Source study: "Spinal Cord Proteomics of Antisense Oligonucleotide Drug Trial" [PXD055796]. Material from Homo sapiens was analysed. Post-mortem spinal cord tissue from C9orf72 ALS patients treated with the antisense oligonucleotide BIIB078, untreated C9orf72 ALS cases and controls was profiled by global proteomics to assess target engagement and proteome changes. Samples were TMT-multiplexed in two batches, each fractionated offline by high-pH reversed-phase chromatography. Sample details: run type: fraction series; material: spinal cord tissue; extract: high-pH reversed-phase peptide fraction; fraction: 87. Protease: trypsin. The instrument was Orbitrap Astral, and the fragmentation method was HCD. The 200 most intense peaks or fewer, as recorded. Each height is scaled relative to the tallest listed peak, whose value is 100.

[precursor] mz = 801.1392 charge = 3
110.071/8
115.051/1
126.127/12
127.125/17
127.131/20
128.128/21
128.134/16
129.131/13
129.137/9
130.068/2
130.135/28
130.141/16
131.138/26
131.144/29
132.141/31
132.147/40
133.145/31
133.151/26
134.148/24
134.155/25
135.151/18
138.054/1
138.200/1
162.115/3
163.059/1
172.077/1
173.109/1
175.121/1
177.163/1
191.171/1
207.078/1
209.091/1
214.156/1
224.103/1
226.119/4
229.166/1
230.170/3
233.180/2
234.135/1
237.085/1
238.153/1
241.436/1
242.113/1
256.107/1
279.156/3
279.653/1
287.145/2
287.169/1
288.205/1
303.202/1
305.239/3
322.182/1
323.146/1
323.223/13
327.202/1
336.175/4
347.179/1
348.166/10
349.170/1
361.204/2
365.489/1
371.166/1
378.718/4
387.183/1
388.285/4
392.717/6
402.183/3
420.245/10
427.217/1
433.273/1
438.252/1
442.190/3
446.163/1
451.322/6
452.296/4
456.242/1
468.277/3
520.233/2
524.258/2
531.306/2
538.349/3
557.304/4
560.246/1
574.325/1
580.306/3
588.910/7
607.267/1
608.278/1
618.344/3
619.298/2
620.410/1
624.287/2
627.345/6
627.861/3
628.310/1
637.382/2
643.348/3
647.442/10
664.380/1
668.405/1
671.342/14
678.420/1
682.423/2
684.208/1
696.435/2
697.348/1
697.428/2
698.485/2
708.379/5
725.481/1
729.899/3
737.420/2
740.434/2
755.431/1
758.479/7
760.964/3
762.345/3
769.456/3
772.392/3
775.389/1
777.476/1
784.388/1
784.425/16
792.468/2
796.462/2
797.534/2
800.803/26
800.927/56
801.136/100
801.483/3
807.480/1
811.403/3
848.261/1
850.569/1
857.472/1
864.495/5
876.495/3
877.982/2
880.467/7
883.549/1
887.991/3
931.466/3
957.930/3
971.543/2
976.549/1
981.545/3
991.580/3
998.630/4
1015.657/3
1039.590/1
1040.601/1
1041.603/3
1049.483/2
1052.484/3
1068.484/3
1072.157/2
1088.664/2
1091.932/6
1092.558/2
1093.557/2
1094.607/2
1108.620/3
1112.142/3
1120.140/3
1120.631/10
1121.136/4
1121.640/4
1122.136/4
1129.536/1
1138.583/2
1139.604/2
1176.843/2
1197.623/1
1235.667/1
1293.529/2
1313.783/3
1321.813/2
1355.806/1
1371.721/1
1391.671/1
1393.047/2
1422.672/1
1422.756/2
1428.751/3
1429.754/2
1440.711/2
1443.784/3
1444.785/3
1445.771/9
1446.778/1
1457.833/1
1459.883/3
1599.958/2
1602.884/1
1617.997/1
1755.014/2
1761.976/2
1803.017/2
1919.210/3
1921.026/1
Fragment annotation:
precursor³⁺	801.14
reporter	132.15
reporter	133.15
reporter	132.14
reporter	131.14
reporter	130.14
reporter	133.15
reporter	131.14
reporter	134.16
reporter	134.15
reporter	128.13
reporter	127.13
reporter	135.15
reporter	127.13
b4	784.43
reporter	128.13
reporter	130.14
b3	671.34
reporter	129.13
reporter	126.13
b1	420.25
y3	647.44
reporter	129.14
Imm-H	110.07
y5²⁺	588.91
y1	451.32
b4²⁺	392.72
b3²⁺	336.18
b2	557.30
y12²⁺	991.58
a3	643.35
y8²⁺	760.96
int. PQES	442.19
b2²⁺	279.16
b7	1138.58
b10²⁺	877.98
int. PQESPK[TMTpro]	971.54
y9-H2O	1599.96
y9	1618.00
Peptide: [TMTpro]-DHNIPQESPK[TMTpro]PVK[TMTpro]
P(correct): 99%
Calculated mass: 2400.3947 Da
Share of listed intensity explained: 58%
Backbone bonds with an ion: 9 of 12
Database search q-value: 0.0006
Precursor neutral mass: 2400.396 Da
Stretches of unproven order: Q6-E7, P9-K10, P11-V12